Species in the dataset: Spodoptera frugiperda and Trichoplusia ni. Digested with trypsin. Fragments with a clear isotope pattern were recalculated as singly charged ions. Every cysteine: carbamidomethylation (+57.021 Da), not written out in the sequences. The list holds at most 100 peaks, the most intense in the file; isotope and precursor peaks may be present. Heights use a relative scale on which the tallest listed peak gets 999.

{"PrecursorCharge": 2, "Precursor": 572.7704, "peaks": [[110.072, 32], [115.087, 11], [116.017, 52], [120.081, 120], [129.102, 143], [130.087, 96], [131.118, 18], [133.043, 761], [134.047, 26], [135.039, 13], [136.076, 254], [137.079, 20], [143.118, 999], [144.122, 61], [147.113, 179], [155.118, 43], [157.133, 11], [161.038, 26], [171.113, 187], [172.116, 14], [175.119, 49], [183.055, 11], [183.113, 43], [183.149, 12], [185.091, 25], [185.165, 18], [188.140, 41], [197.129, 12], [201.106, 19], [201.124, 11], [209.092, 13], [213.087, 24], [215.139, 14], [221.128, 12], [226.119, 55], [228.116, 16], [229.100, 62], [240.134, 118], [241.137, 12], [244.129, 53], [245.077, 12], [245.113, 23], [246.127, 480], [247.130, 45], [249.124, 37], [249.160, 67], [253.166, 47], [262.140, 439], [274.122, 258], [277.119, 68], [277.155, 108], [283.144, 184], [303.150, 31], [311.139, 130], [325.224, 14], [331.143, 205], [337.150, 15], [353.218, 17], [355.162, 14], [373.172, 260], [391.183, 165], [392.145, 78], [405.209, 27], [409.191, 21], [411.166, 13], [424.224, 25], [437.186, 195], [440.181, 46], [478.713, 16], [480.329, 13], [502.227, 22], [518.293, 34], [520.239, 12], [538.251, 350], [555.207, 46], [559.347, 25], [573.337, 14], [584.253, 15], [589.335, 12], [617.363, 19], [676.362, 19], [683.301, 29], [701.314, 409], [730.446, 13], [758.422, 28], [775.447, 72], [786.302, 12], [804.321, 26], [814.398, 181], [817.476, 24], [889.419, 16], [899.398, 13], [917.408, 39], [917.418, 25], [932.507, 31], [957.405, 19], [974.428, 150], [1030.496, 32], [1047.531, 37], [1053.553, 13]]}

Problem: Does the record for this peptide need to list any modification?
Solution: None.

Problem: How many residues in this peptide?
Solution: It has 9 residues.

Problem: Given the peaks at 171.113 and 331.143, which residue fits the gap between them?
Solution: Observed difference: 160.030. Matching residue: cysteine (C) with carbamidomethylation. Residue mass: 160.031.

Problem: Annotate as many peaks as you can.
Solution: y1 at 147.113 | y2 at 262.140 | y3 at 391.183 | y4 at 538.251 | y5 at 701.314 | y6 at 814.398 | y7 at 974.428 | b2 at 171.113 | b3 at 331.143 | y1-H2O at 129.102 | y1-NH3 at 130.087 | y2-H2O at 244.129 | y2-NH3 at 245.113 | y3-H2O at 373.172 | y4-H2O at 520.239 | y5-H2O at 683.301 | y7-NH3 at 957.405 | y7-H2O++ at 478.713 | a2 at 143.118 | a3 at 303.150 | int. ED at 245.077 | int. LC-CO at 246.127 | int. FE-CO at 249.124 | int. LY-CO at 249.160 | int. LC at 274.122 | int. FE at 277.119 | int. LY at 277.155 | int. YF-CO at 283.144 | int. YF at 311.139 | int. FED at 392.145 | int. LYF at 424.224 | int. CLY at 437.186 | int. YFE at 440.181 | int. YFED at 555.207 | int. CLYF at 584.253 | imm. F at 120.081 | imm. C(cam) at 133.043 | imm. Y at 136.076 | imm. C(cam) M+1 at 134.047 | imm. Y M+1 at 137.079 | a2 M+1 at 144.122 | b2 M+1 at 172.116 | int. LC-CO M+1 at 247.130

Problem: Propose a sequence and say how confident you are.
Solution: GLCLYFEDK (very strong)